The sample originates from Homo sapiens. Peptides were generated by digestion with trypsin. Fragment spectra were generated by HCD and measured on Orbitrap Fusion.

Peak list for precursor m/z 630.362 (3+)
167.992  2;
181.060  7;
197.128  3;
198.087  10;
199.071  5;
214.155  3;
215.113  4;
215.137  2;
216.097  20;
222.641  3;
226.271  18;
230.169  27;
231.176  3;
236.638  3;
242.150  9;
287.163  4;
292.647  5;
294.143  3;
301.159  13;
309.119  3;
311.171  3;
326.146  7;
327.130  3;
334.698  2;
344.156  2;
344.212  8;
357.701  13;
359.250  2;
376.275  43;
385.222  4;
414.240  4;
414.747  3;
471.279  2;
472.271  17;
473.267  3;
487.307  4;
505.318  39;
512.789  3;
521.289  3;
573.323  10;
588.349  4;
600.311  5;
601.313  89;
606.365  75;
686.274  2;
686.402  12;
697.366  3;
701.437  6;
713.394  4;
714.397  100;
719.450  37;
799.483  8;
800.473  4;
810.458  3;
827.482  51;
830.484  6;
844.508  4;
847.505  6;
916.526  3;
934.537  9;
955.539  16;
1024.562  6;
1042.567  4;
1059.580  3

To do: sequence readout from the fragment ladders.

Precursor m/z 630.362, charge 3+, neutral mass 1888.064 Da.

Starting from water plus a proton (19.018), the y series reads from the C-terminus:
y1 376.275: +357.257 = K(+229.16)
y2 505.318: +129.043 = E
y3 606.365: +101.047 = T
y4 719.450: +113.085 = L/I
y5 847.505: +128.055 = Q
y6 934.537: +87.032 = S
How far from the last y ion to MH+? 954.53 = a gap, not read here

Beginning at a proton (1.007), read the b ions from the N-terminus:
b1 344.212: +343.205 = N with the terminal +229.16
b2 472.271: +128.059 = Q
b3 601.313: +129.042 = E
b4 714.397: +113.084 = L/I
b5 827.482: +113.085 = L/I
b6 955.539: +128.057 = Q
b7 1042.567: +87.028 = S

The peptide (+229.16)-NQELLQSQLTEK(+229.16) is the match, with a theoretical mass of 1888.067 Da. Telling L from I takes more than these masses.

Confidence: very strong
Labelled peaks: 376.275 (y1), 505.318 (y2), 606.365 (y3), 719.450 (y4), 847.505 (y5), 934.537 (y6), 588.349 (y8^2), 344.212 (b1), 472.271 (b2), 601.313 (b3), 714.397 (b4), 827.482 (b5), 955.539 (b6), 1042.567 (b7), 359.250 (y1-NH3), 487.307 (y2-H2O), 701.437 (y4-H2O), 830.484 (y5-NH3), 916.526 (y6-H2O), 697.366 (b4-NH3), 810.458 (b5-NH3), 1024.562 (b7-H2O), 573.323 (a3), 686.402 (a4), 799.483 (a5), 197.128 (internal-LT-H2O), 198.087 (internal-QS-H2O), 214.155 (internal-LQ-CO), 215.137 (internal-LT), 216.097 (internal-QS), 242.150 (internal-LQ), 326.146 (internal-QSQ-H2O), 344.156 (internal-QSQ), 230.169 (cleaved tag), 231.176 (cleaved tag 13C)